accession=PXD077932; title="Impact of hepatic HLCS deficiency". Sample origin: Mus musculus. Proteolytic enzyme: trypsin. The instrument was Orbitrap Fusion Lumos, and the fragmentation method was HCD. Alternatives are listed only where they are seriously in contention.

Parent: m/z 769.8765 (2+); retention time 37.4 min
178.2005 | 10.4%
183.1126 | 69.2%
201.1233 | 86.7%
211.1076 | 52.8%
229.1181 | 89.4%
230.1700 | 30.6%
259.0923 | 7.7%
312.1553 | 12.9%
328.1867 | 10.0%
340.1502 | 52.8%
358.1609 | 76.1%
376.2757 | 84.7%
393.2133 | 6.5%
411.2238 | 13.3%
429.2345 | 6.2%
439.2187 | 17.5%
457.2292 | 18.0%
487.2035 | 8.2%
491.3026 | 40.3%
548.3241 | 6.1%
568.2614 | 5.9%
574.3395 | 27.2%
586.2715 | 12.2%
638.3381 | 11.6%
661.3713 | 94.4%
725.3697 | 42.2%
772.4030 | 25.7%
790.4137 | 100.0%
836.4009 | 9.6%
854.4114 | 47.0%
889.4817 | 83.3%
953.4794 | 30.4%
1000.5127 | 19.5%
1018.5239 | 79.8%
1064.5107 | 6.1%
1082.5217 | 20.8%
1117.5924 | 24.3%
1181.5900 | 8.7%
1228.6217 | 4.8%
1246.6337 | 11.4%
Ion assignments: 376.28: y1, 491.30: y2, 638.34: y3, 725.37: y4, 854.41: y5, 953.48: y6, 1082.52: y7, 1181.59: y8, 229.12: b2, 358.16: b3, 457.23: b4, 586.27: b5, 574.34: y3-CH4SO, 661.37: y4-CH4SO, 790.41: y5-CH4SO, 836.40: y5-H2O, 889.48: y6-CH4SO, 1018.52: y7-CH4SO, 1064.51: y7-H2O, 1117.59: y8-CH4SO, 1246.63: y9-CH4SO, 211.11: b2-H2O, 340.15: b3-H2O, 439.22: b4-H2O, 568.26: b5-H2O, 201.12: a2, 429.23: a4, 328.19: internal-VEV, 230.17: whole tag
Candidates: {"EVEVEVESM(ox)DK(tmt)": "99%"}
Monoisotopic mass: 1537.7384 Da
Precursor mass error: +0.0 ppm
Explained intensity: 86%
Bonds covered: 9 of 10
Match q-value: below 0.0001
Protein match: Staphylococcal nuclease domain-containing protein 1 (Snd1, Q78PY7)
Location: 593-603
Organism: Mus musculus
Neutral mass: 1537.738 Da